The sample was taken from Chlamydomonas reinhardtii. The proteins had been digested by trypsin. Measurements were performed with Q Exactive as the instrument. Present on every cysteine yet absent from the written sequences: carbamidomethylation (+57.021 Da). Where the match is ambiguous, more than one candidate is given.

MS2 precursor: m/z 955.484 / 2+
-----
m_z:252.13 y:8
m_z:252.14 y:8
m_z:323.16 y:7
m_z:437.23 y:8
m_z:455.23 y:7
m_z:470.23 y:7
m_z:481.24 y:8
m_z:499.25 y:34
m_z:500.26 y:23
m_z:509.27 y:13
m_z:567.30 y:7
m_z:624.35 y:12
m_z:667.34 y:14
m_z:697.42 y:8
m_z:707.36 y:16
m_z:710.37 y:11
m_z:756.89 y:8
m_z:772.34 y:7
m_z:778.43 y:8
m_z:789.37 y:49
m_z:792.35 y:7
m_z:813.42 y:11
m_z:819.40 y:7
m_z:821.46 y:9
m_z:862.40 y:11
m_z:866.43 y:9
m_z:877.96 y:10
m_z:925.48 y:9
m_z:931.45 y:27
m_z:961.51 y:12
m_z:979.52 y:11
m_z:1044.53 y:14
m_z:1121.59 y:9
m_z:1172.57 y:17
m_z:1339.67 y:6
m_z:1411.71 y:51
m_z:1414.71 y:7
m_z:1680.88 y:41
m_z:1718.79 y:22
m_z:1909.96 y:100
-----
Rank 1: GTAPATPAAGALAAPGGTACAR (very likely)
Formula: C79H132N26O27S; Monoisotopic mass: 1908.9476 Da; Intensity explained: 65%; Protein's organism: Chlamydomonas reinhardtii; Stretches of unproven order: G1-A3, P4-A5, P7-A8, G10-A11, P15-R22
Fragment assignments: 1909.96 [parent], 1411.71 [y16], 789.37 [y8], 1680.88 [y19], 499.25 [b6], 931.45 [y10], 1172.57 [y13], 1044.53 [y11], 667.34 [b8], 509.27 [int PATPAA], 961.51 [b12-H2O], 979.52 [b12], 866.43 [b11], 1121.59 [b14], 481.24 [b6-H2O], 756.89 [y17^2], 772.34 [y8-NH3]